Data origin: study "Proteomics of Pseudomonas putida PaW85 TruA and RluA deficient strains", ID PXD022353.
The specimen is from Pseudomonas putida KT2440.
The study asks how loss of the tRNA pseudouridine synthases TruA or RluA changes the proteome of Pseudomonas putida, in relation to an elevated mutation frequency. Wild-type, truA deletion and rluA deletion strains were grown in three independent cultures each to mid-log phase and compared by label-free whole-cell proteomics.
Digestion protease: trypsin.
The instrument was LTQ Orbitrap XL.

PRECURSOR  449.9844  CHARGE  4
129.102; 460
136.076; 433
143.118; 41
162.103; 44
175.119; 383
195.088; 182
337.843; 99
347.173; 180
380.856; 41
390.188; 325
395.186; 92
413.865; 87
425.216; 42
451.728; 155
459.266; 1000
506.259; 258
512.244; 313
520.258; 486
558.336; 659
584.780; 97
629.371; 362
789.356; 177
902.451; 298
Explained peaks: 175.119 y_1 +R | 459.266 y_4 +GNL | 558.336 y_5 +V | 629.371 y_6 +A | 195.088 b_2 +GH | 789.356 b_7 | 395.186 b_7^2 | 902.451 b_8 +I | 451.728 b_8^2 | 520.258 b_9^2 +H | 347.173 b_9^3 | 584.780 b_10^2 +E | 390.188 b_10^3 | 413.865 b_11^3 +A
Suggested sequence: GHDRPPEIHEAVGNLR - very high, 99%
Modifications: none
Chemical formula: C76H121N27O24
Monoisotopic mass: 1795.9078 Da
Mass error: +0.4 ppm
Matched intensity: 72%
Bond coverage: 8 of 15
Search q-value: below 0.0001
Protein: Transcriptional regulator, PadR family (PP_1057, Q88NZ6)
Neutral mass: 1795.908 Da
Stretches of unproven order: G1-H2, D3-E7, G13-L15